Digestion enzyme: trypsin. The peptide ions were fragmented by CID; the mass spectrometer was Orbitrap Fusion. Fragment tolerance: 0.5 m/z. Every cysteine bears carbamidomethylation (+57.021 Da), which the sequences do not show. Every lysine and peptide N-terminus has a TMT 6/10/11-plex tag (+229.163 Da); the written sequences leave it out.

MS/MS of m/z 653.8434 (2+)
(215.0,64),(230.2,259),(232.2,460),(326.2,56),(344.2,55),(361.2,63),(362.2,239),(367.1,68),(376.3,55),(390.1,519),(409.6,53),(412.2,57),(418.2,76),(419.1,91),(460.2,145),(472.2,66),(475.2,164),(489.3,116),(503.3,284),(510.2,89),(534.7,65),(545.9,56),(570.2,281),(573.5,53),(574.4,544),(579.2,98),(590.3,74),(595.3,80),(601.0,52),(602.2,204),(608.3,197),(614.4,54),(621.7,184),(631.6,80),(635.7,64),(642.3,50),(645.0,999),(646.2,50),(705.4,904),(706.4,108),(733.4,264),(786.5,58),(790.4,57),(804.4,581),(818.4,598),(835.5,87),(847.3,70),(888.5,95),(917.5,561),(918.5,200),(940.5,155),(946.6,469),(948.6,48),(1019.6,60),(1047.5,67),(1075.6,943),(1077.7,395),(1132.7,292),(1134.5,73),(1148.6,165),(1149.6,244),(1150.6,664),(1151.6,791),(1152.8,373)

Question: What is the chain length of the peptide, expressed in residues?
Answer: 9 residues in total.

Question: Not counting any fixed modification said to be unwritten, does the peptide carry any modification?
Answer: No, none.

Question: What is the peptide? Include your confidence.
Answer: CLAMLQEGR, 99%

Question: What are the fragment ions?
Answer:
645.0	precursor-H2O^2
1075.6	b7
705.4	b4
818.4	b5
804.4	y7
917.5	y8
574.4	b3
390.1	b1
946.6	b6
232.2	y2
1132.7	b8
503.3	b2
733.4	y6
362.2	a1
602.2	y5
918.5	y8+i
475.2	a2
489.3	y4
706.4	b4+i
367.1	y6^2
1047.5	a7
472.2	y4-NH3
215.0	y2-NH3
361.2	y3
786.5	y7-H2O
790.4	a5
344.2	y3-NH3

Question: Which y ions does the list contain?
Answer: y2, y3, y4, y5, y6, y7 and y8.